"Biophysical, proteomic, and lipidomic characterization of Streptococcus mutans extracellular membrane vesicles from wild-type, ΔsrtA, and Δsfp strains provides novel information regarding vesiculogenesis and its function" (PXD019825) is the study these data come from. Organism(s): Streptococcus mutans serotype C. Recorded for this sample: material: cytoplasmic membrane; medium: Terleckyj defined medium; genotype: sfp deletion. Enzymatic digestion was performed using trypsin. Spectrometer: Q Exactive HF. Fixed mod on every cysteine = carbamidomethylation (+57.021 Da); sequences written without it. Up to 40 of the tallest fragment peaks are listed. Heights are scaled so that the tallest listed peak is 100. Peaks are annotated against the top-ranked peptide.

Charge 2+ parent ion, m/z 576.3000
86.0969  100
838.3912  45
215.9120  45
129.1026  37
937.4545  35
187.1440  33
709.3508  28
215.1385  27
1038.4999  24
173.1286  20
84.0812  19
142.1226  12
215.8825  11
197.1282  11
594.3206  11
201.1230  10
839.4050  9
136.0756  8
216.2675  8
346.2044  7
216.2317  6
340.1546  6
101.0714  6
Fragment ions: y3 at 346.2044 | y5 at 594.3206 | y6 at 709.3508 | y7 at 838.3912 | y8 at 937.4545 | y9 at 1038.4999 | b2 at 215.1385 | y1-18 at 129.1026 | y2-17 at 201.1230 | b2-18 at 197.1282 | a2 at 187.1440 | immonium K-17 at 84.0812 | immonium L/I at 86.0969 | immonium Q at 101.0714
Top hit: ITVEDTFQAK (99%)
Mods: none; Chemical formula: C51H82N12O18; Calculated monoisotopic mass: 1150.5870 Da; Error: -1.4 ppm; Explained intensity: 76%; Backbone bonds with an ion: 6 of 9; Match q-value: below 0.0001; Residues the ladder does not order: T6-F7, Q8-K10